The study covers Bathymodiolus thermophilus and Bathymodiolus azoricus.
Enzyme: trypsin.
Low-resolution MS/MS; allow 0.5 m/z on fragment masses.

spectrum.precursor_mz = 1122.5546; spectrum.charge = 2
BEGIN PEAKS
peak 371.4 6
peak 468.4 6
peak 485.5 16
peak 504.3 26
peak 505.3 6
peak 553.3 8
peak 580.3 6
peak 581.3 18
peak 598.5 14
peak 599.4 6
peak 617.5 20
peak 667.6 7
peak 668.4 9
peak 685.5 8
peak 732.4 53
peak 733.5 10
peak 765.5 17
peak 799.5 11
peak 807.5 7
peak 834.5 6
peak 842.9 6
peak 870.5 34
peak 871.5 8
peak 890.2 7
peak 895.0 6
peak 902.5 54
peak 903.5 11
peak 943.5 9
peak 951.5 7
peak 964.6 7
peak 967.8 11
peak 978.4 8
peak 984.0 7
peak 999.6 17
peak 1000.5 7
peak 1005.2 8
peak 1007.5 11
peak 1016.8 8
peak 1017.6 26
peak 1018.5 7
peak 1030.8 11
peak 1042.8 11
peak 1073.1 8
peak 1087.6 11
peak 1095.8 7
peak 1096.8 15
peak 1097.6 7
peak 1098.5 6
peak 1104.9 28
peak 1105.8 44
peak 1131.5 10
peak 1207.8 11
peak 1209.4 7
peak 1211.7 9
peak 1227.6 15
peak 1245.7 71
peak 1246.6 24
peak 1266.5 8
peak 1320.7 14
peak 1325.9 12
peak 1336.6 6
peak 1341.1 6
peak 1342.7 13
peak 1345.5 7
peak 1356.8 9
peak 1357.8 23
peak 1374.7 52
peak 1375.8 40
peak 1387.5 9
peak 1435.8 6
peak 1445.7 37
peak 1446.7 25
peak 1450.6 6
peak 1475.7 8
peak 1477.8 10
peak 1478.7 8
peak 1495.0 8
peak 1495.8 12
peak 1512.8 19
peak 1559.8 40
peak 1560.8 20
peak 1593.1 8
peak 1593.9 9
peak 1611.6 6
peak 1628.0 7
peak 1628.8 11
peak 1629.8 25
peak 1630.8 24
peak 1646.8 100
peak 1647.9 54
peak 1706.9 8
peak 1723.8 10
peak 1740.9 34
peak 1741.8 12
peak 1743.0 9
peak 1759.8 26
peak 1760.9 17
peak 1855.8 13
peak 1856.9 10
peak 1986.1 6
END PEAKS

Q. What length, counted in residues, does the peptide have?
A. Its length is 21 residues.

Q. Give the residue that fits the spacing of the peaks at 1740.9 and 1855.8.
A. Subtraction gives 114.9, which matches the residue mass of aspartate (D) (115.0).

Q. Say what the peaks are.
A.
m/z 504.3: y4
m/z 617.5: y5
m/z 732.4: y6
m/z 902.5: y8
m/z 1017.6: y9
m/z 1131.5: y10
m/z 1245.7: y11
m/z 1374.7: y12
m/z 1445.7: y13
m/z 1559.8: y14
m/z 1646.8: y15
m/z 1759.8: y16
m/z 1073.1: y20^2
m/z 598.5: b6
m/z 685.5: b7
m/z 799.5: b8
m/z 870.5: b9
m/z 999.6: b10
m/z 1227.6: b12
m/z 1342.7: b13
m/z 1512.8: b15
m/z 1628.0: b16
m/z 1740.9: b17
m/z 1855.8: b18
m/z 371.4: y3-18
m/z 1356.8: y12-18
m/z 1628.8: y15-18
m/z 1629.8: y15-17
m/z 468.4: b5-17
m/z 580.3: b6-18
m/z 581.3: b6-17
m/z 667.6: b7-18
m/z 668.4: b7-17
m/z 1495.8: b15-17
m/z 1723.8: b17-17
m/z 505.3: y4+i
m/z 733.5: y6+i
m/z 871.5: b9+i
m/z 903.5: y8+i
m/z 1018.5: y9+i
m/z 1246.6: y11+i
m/z 1375.8: y12+i
m/z 1446.7: y13+i
m/z 1560.8: y14+i
m/z 1630.8: y15-17+i
m/z 1647.9: y15+i
m/z 1741.8: b17+i
m/z 1760.9: y16+i
m/z 1856.9: b18+i

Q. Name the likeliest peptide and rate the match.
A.
1. VLNSAISNAENNDGLDIDELK (confidence 99%)

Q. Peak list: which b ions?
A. b6, b7, b8, b9, b10, b12, b13, b15, b16, b17 and b18.

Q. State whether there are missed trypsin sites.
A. Zero.

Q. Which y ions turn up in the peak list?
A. y4, y5, y6, y8, y9, y10, y11, y12, y13, y14, y15, y16 and y20.